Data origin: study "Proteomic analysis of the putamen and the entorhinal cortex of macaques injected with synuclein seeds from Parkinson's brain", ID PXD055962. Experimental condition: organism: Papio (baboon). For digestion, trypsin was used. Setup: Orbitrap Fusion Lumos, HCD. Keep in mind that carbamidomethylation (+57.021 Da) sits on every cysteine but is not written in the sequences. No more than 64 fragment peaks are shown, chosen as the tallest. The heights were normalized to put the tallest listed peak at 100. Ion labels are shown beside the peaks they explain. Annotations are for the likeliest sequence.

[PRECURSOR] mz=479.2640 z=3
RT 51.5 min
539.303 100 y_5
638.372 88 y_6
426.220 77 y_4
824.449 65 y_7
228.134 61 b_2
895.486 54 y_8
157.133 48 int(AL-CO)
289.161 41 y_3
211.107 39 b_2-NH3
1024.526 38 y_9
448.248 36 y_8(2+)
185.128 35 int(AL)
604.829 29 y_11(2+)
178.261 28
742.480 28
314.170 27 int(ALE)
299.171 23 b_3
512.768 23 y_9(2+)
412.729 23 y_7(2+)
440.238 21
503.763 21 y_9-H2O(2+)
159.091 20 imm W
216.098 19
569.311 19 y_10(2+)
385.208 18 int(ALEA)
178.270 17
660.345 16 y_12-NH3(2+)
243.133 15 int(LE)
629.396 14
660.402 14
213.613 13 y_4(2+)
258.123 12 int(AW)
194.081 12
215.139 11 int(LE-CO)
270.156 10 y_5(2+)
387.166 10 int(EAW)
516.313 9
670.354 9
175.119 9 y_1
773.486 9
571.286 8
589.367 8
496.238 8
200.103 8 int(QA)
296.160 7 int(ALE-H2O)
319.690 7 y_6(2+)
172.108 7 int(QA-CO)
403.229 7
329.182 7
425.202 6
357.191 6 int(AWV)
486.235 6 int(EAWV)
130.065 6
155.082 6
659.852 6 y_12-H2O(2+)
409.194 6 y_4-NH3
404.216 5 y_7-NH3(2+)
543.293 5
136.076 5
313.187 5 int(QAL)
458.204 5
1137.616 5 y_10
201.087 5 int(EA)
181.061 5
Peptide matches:
1) VQALEAWVIHGGR (0.99)
Mods: none
Explained intensity: 81%
Bond coverage: 10 of 12
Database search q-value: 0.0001
From protein: ADP-ribosyl cyclase/cyclic ADP-ribose hydrolase 1 (CD38, A0A096NZG8)
Protein positions: 236-248
Order taken from the database: V1-Q2
Apparently also in the isolation window: SQLLILDR [z=2] - b_2 (216.098), b_3 (329.182), y_3 (403.229), y_4 (516.313), y_5 (629.396), y_6 (742.480)